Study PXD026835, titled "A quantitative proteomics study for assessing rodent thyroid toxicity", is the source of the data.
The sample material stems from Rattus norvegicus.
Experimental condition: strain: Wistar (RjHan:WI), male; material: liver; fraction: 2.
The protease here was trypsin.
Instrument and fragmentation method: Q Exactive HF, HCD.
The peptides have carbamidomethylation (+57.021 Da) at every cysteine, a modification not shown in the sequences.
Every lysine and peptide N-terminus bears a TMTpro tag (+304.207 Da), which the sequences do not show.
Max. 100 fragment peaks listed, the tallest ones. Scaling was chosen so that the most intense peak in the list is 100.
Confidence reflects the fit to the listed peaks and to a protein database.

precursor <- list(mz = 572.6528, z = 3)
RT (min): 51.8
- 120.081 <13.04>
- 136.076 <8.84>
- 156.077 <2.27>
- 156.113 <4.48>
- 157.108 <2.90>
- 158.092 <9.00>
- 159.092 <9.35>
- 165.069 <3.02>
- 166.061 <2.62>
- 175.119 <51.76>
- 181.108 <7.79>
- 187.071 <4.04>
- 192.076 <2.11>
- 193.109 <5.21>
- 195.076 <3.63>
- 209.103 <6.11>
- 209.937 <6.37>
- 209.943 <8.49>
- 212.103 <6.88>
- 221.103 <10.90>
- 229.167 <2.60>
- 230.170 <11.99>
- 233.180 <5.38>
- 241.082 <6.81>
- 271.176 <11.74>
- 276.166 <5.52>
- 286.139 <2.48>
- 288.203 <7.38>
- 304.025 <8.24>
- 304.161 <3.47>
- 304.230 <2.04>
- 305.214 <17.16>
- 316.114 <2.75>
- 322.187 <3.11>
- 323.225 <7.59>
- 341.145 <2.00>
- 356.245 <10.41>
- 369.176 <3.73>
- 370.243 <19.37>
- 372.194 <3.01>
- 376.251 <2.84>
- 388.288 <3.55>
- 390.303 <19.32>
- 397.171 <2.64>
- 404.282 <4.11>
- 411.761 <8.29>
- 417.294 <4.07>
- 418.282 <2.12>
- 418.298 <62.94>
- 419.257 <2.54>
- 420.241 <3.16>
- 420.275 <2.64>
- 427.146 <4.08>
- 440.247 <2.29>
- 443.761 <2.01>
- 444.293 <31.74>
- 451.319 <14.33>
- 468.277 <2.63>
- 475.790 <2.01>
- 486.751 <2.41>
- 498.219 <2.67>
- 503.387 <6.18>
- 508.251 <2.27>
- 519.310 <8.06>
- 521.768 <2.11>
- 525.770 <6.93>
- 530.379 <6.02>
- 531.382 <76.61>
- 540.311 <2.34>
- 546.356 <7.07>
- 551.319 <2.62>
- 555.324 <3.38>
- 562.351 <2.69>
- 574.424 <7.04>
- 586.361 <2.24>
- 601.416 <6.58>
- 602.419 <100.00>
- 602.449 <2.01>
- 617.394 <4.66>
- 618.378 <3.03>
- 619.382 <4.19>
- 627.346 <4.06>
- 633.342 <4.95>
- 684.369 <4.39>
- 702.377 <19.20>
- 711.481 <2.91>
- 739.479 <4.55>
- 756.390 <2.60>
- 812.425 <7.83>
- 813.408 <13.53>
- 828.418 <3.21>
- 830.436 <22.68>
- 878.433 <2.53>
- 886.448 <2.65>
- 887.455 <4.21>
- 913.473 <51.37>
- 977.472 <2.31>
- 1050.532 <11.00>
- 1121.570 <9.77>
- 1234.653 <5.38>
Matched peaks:
* 175.119 = y1 +R
* 288.203 = y2 +I
* 444.293 = y4 +GV
* 702.377 = y6 +EE
* 830.436 = y7 +Q
* 977.472 = y8 +M(ox)
* 418.298 = b1 +L
* 531.382 = b2 +L
* 602.419 = b3 +A
* 739.479 = b4 +H
* 370.243 = b4++
* 443.761 = b5++ +M(ox)
* 157.108 = y1-H2O
* 158.092 = y1-NH3
* 271.176 = y2-NH3
* 555.324 = y5-H2O
* 684.369 = y6-H2O
* 812.425 = y7-H2O
* 813.408 = y7-NH3
* 913.473 = y8-CH4SO
* 1050.532 = y9-CH4SO
* 1121.570 = y10-CH4SO
* 1234.653 = y11-CH4SO
* 390.303 = a1
* 503.387 = a2
* 574.424 = a3
* 711.481 = a4
* 551.319 = precursor-CH4SO+++
* 181.108 = int. AH-CO
* 187.071 = int. EG
* 209.103 = int. AH
* 286.139 = int. EGV
* 316.114 = int. EEG
* 322.187 = int. LAH
* 305.214 = whole tag
Putative IDs:
* LLAHM(ox)QEEGVIR (0.99)
PTMs: oxidation on M5
Chemical formula: C68[13C]7H127N19[15N]2O22S
Calculated monoisotopic mass: 1714.9361 Da
Precursor error: +0.3 ppm
Matched intensity: 66%
Backbone bonds with an ion: 9 of 11
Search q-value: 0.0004
From protein: Phosphoenolpyruvate carboxykinase, cytosolic [GTP] (Pck1, P07379)
Residues: 56-67
Organism: Rattus norvegicus
Order taken from the database: G9-V10